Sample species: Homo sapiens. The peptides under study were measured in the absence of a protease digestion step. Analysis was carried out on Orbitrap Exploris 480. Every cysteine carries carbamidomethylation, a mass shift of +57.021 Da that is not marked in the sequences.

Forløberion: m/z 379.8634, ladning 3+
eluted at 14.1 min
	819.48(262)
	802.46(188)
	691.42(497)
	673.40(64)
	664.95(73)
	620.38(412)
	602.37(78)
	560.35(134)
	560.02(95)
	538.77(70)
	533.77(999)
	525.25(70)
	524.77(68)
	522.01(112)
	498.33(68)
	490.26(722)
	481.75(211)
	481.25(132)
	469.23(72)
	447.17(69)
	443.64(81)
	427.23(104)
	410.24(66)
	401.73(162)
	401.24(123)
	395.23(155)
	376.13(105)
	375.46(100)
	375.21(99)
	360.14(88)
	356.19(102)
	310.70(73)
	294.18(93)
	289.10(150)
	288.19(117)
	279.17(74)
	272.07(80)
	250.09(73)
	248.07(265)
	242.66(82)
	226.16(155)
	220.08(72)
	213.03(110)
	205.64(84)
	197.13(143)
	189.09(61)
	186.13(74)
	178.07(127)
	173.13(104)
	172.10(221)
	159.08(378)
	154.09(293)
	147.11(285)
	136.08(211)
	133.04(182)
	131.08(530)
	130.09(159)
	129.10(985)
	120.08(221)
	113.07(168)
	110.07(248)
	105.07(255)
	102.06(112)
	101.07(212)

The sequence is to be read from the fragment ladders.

Given a precursor m/z of 379.8634 and a charge of 3+, the neutral mass equals 1136.568 Da.

The y ladder begins at 19.018 (water plus a proton) and is read from the C-terminus:
y1 147.11: +128.09 = K
y2 294.18: +147.07 = F
y3 395.23: +101.05 = T
y5 620.38: +225.15 = a gap (could be K + P, in either order)
y6 691.42: +71.04 = A
y7 819.48: +128.06 = Q
From the final y ion to the full peptide (MH+): 318.10 = a gap that this step does not resolve

For the b series, read from the N-terminus and start from a proton (1.007):
b2 159.08: +158.07 = a gap (could be A + S, or G + T, in either order)
b4 447.17: +288.09 = a gap (could be C(+57.02) + Q, in either order)

From b 159.08, y 819.48 and the neutral mass: 160.02 = C(+57.02)

Putting the steps together: [158.07 Da]CQA[225.15 Da]TFK. This is not a full sequence.

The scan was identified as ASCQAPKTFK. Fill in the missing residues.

- AS: calculated 158.069, observed 158.07
- PK: calculated 225.148, observed 225.15
The peptide's calculated mass is 1136.565 Da.

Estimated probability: 0.99
Ion assignments: immonium Q 101.07; immonium F 120.08; y1-H2O 129.10; y1-NH3 130.09; a2 131.08; immonium C(cam) 133.04; y1 147.11; b2 159.08; internal SC-CO 220.08; internal PK 226.16; internal SC 248.07; internal CQ 289.10; y2 294.18; y5++ 310.70; y9+++ 356.19; internal CQA 360.14; internal SCQ 376.13; y3 395.23; y7-H2O++ 401.24; y7-NH3++ 401.73; y7++ 410.24; b4 447.17; y8-H2O++ 481.25; y8-NH3++ 481.75; y8++ 490.26; y9-H2O++ 524.77; y9-NH3++ 525.25; y9++ 533.77; y5-H2O 602.37; y5 620.38; y6-H2O 673.40; y6 691.42; y7-NH3 802.46; y7 819.48